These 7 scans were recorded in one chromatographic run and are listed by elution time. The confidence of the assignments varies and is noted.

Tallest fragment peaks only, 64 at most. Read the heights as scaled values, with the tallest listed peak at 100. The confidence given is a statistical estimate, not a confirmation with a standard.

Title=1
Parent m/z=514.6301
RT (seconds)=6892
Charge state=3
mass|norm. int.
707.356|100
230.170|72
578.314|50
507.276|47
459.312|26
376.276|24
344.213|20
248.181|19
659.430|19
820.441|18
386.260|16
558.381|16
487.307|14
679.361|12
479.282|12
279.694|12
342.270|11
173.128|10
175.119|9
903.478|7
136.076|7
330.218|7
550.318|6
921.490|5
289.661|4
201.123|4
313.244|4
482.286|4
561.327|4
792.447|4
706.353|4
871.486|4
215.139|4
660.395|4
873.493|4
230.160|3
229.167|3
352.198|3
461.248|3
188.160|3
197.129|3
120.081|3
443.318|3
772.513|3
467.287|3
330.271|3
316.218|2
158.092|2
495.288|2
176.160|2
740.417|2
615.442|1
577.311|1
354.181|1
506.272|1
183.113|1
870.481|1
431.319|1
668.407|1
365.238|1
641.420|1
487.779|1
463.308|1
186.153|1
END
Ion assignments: 376.276 (y1); 482.286 (y6++); 344.213 (b1); 507.276 (b2); 578.314 (b3); 707.356 (b4); 820.441 (b5); 921.490 (b6); 903.478 (b6-H2O); 316.218 (a1); 479.282 (a2); 550.318 (a3); 679.361 (a4); 792.447 (a5); 197.129 (int LT-H2O); 215.139 (int LT); 136.076 (Imm-Y); 230.170 (cleaved tag)
Possible identities: {"(tmt)-NYAELTIMK(tmt) as its M+1 isotope": "90%"}
Molecular formula: C64[13C]8H119N13[15N]2O19S
Calculated mass: 1539.8736 Da
Intensity explained: 62%
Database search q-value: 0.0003
Species: Homo sapiens

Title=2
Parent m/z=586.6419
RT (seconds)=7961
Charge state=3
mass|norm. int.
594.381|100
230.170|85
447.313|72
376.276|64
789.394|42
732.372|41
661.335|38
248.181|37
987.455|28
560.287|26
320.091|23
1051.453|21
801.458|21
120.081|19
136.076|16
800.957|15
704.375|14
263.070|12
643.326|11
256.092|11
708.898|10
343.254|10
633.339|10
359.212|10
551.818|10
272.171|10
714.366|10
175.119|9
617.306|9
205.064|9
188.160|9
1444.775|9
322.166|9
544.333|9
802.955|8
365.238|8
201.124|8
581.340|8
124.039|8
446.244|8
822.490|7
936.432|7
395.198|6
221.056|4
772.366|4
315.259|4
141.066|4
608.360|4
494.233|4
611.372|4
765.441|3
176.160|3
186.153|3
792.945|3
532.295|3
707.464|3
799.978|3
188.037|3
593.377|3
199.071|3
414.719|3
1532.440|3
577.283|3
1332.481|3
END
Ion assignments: 376.276 (y1); 447.313 (y2); 594.381 (y3); 707.464 (y4); 822.490 (y5); 359.212 (b1); 446.244 (b2); 560.287 (b3); 661.335 (b4); 732.372 (b5); 789.394 (b6); 936.432 (b7); 1051.453 (b8); 643.326 (b4-H2O); 714.366 (b5-H2O); 772.366 (b6-NH3); 987.455 (b8-CH4SO); 532.295 (a3); 633.339 (a4); 704.375 (a5); 205.064 (int GM(ox)); 263.070 (int M(ox)D); 320.091 (int GM(ox)D); 120.081 (Imm-F); 230.170 (cleaved tag)
Possible identities: {"(tmt)-ESNTAGM(ox)DIFAK(tmt)": "99%"}
Molecular formula: C70[13C]8H126N16[15N]2O25S
Calculated mass: 1756.9071 Da
Intensity explained: 69%
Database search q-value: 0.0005
Species: Homo sapiens
Cleavage: one end was not made by the enzyme

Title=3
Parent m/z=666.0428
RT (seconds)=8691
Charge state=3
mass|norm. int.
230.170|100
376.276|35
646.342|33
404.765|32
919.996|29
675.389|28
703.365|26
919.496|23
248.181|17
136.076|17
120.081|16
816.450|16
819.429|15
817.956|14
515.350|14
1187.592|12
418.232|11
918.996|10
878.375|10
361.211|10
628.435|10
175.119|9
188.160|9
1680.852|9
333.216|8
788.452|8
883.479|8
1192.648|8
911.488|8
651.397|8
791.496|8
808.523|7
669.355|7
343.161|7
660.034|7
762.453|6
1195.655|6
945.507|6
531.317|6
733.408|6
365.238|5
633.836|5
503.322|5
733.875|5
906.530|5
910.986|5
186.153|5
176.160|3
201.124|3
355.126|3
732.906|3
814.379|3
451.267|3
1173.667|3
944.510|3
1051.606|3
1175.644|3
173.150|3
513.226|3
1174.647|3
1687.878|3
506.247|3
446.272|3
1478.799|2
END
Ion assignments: 376.276 (y1); 808.523 (y4); 404.765 (y4++); 1051.606 (y6); 675.389 (y9++); 732.906 (y10++); 817.956 (y12++); 361.211 (b1); 418.232 (b2); 531.317 (b3); 646.342 (b4); 703.365 (b5); 816.450 (b6); 944.510 (b7); 1187.592 (b9); 515.350 (y2-NH3); 628.435 (y3-NH3); 791.496 (y4-NH3); 906.530 (y5-NH3); 333.216 (a1); 503.322 (a3); 788.452 (a6); 660.034 (p-NH3+++); 343.161 (int GLDG); 136.076 (Imm-Y); 230.170 (cleaved tag); 733.408 (y10++ isotope); 945.507 (b7 isotope)
Possible identities: {"(tmt)-MGLDGLQQDYIRK(tmt) as its M+1 isotope": "99%"}
Molecular formula: C82[13C]8H149N21[15N]2O25S
Calculated mass: 1994.1025 Da
Intensity explained: 62%
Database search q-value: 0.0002
Species: Homo sapiens

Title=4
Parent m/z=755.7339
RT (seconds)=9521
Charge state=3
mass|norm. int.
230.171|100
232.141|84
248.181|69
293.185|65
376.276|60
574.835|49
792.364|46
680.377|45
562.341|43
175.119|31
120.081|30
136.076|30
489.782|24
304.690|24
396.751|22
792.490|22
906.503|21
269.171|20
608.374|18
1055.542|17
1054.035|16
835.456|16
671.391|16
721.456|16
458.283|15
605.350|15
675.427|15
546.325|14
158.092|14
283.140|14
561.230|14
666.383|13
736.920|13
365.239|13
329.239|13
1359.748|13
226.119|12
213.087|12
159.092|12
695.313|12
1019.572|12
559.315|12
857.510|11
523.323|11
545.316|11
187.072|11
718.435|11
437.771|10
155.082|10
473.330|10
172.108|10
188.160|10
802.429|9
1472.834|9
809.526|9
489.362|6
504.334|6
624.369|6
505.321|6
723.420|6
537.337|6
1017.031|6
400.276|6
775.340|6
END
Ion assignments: 175.119 (y1); 232.141 (y2); 695.313 (y6); 792.364 (y7); 329.239 (b1); 458.283 (b2); 605.350 (b3); 718.435 (b4); 437.771 (b5++); 559.315 (b7++); 1359.748 (b9); 680.377 (b9++); 1472.834 (b10); 736.920 (b10++); 1017.031 (b15++); 158.092 (y1-NH3); 775.340 (y7-NH3); 857.510 (b5-NH3); 283.140 (int PGQ); 561.230 (int PGQYD); 120.081 (Imm-F); 136.076 (Imm-Y); 230.171 (cleaved tag)
Possible identities: {"(tmt)-VEFLRNELEIPGQYDGR as its M+1 isotope": "99%"}
Molecular formula: C98[13C]4H159N26[15N]O31
Calculated mass: 2263.1800 Da
Intensity explained: 42%
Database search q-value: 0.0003
Species: Homo sapiens

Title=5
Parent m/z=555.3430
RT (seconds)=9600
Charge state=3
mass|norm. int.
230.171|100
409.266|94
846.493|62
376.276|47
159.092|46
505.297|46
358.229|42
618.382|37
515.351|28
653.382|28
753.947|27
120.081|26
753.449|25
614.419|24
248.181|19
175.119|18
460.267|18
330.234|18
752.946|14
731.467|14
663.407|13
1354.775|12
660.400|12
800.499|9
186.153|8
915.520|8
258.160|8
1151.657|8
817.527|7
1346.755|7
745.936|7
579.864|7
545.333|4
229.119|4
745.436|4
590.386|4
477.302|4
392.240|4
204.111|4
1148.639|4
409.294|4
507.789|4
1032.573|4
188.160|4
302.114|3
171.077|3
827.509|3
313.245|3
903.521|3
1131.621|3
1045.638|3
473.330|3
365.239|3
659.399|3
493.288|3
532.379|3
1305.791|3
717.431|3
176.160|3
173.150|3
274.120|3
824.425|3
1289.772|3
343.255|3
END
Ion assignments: 376.276 (y1); 532.379 (y2); 817.527 (y4); 409.266 (y4++); 1045.638 (y6); 579.864 (y7++); 1305.791 (y8); 358.229 (b1); 505.297 (b2); 618.382 (b3); 731.467 (b4); 846.493 (b5); 1032.573 (b6); 515.351 (y2-NH3); 614.419 (y3-NH3); 800.499 (y4-NH3); 915.520 (y5-NH3); 330.234 (a1); 477.302 (a2); 590.386 (a3); 229.119 (int ID); 274.120 (int DW-CO); 302.114 (int DW); 120.081 (Imm-F); 159.092 (Imm-W); 230.171 (cleaved tag)
Possible identities: {"(tmt)-QFLIDWVRK(tmt) as its M+1 isotope": "99%"}
Molecular formula: C74[13C]8H129N17[15N]2O17
Calculated mass: 1662.0023 Da
Intensity explained: 68%
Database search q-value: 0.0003
Species: Homo sapiens

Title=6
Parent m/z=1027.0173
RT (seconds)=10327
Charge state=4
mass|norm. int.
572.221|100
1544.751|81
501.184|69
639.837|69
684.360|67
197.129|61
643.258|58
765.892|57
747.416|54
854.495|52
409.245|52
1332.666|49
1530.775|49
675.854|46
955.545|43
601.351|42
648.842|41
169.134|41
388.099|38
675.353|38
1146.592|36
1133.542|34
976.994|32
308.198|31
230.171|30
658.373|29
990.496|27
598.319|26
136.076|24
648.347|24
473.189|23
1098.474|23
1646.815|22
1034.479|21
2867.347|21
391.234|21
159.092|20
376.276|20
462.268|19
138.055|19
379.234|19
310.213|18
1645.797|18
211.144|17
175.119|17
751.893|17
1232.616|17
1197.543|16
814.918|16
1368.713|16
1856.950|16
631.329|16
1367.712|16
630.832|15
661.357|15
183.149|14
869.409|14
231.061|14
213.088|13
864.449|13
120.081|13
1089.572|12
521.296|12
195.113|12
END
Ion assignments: 175.119 (y1); 462.268 (y4); 648.347 (y5); 747.416 (y6); 990.496 (y8); 1089.572 (y9); 1146.592 (y10); 1332.666 (y11); 1544.751 (y13); 1645.797 (y14); 976.994 (y17++); 601.351 (b4); 658.373 (b5); 854.495 (b7); 1367.712 (b13-CH4SO); 1530.775 (b14-CH4SO); 308.198 (int PPL); 310.213 (int PVI); 409.245 (int PPLT); 136.076 (Imm-Y); 159.092 (Imm-W); 230.171 (cleaved tag); 1368.713 (b13-CH4SO isotope)
Possible identities: {"(tmt)-SNGLGPVM(ox)SGNTAYPVISC(cam)PPLTPDWGVQDVWSSLR as its M+2 isotope": "75%", "(tmt)-SNGLGPVMSGNTAYP(ox)VISC(cam)PPLTPDWGVQDVWSSLR as its M+2 isotope": "10%", "other": "15%"}
Too few site-determining ions to place the modification firmly.
Species: Homo sapiens

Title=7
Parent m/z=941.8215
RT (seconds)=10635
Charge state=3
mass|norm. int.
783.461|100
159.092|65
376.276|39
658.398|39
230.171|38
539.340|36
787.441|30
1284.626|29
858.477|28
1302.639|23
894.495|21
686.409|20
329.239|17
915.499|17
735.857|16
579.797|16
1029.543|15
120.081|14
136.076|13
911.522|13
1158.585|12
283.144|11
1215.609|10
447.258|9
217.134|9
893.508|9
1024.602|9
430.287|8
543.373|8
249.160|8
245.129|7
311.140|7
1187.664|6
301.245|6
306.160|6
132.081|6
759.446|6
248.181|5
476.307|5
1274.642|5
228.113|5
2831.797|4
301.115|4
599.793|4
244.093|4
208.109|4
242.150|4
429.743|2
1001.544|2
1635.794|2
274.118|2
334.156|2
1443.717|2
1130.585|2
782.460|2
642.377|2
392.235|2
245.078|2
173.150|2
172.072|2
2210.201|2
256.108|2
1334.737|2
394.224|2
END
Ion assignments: 376.276 (y1); 539.340 (y2); 686.409 (y3); 783.461 (y4); 392.235 (y4++); 911.522 (y5); 1024.602 (y6); 1187.664 (y7); 1334.737 (y8); 329.239 (b1); 430.287 (b2); 543.373 (b3); 658.398 (b4); 787.441 (b5); 858.477 (b6); 915.499 (b7); 1029.543 (b8); 1158.585 (b9); 1215.609 (b10); 1302.639 (b11); 1635.794 (b13); 894.495 (y5-NH3); 1284.626 (b11-H2O); 301.245 (a1); 759.446 (a5); 1001.544 (a8); 1130.585 (a9); 1274.642 (a11); 172.072 (int GN); 217.134 (int PF-CO); 242.150 (int IQ); 244.093 (int NE); 245.078 (int DE); 245.129 (int PF); 256.108 (int SW-H2O); 274.118 (int SW); 283.144 (int FY-CO); 301.115 (int GNE); 306.160 (int WF-CO); 311.140 (int FY); 334.156 (int WF); 120.081 (Imm-F); 136.076 (Imm-Y); 159.092 (Imm-W); 230.171 (cleaved tag)
Possible identities: {"(tmt)-VTLDEAGNEGSWFYIQPFYK(tmt) as its M+1 isotope": "99%"}
Molecular formula: C128[13C]8H194N26[15N]2O37
Calculated mass: 2821.4369 Da
Intensity explained: 87%
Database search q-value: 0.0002
Species: Homo sapiens

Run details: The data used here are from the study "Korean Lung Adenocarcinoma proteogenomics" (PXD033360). Sample: Homo sapiens. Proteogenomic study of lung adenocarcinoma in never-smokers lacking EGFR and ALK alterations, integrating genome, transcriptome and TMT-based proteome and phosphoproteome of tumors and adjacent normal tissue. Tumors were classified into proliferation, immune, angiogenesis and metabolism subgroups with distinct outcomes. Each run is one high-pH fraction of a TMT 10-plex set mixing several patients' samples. Experimental condition: material: lung tissue; clinical group: never-smoker lung adenocarcinoma without EGFR or ALK alteration; extract: tryptic peptides, high-pH reversed-phase fraction, global proteome; fraction: 9. Digestion protease: trypsin. Instrument = Q Exactive; fragmentation = HCD.